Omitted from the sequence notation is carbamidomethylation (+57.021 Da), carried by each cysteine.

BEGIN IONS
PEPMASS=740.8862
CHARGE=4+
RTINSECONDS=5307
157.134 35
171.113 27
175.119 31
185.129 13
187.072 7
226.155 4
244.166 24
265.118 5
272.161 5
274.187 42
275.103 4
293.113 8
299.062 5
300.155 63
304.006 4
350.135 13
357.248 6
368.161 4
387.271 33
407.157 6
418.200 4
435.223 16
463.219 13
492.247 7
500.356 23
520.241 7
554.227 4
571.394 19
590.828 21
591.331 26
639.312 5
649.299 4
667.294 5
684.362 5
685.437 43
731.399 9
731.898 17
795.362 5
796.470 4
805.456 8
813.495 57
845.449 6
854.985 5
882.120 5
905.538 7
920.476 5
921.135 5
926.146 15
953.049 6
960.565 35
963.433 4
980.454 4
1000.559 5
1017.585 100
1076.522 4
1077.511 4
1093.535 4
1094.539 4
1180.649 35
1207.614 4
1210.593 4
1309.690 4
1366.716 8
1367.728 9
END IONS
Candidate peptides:
1) ALDQNM[+15.9949]EHTPVVFEDVTLHQAVILPK (prob. 0.90)
Modifications: oxidation on M6
Elemental formula: C132H210N34O41S
Calculated monoisotopic mass: 2959.5113 Da
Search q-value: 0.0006
From protein: Fatty acid synthase (FASN, Q71SP7)
Protein positions: 902-927
Precursor neutral mass: 2959.516 Da
Order not fixed by the main ion series: A1-L2, Q4-T9, P10-V11, F13-I23, P25-K26
Labelled peaks: 157.134 a2 | 185.129 b2 | 226.155 y2-H2O | 244.166 y2 | 272.161 a3 | 300.155 b3 | 357.248 y3 | 805.456 y14(2+) | 854.985 y15(2+) | 926.146 y24(3+) | 953.049 y17(2+) | 963.433 b17-NH3(2+)
Likely interfering peptide: LGEYGFQNALIVR, charge 2, m/z 740.40; its peaks: 171.113 b2 | 175.119 y1 | 274.187 y2 | 387.271 y3 | 463.219 b4 | 500.356 y4 | 520.241 b5 | 571.394 y5 | 685.437 y6 | 813.495 y7 | 960.565 y8 | 980.454 b9 | 1017.585 y9 | 1093.535 b10 | 1180.649 y10 | 1309.690 y11 | 1366.716 y12

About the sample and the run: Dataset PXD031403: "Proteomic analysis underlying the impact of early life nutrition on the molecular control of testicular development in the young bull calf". Source organism: Bos taurus. Enzyme used for proteolysis: trypsin. The measurements used Q Exactive as the mass spectrometer and HCD for fragmentation.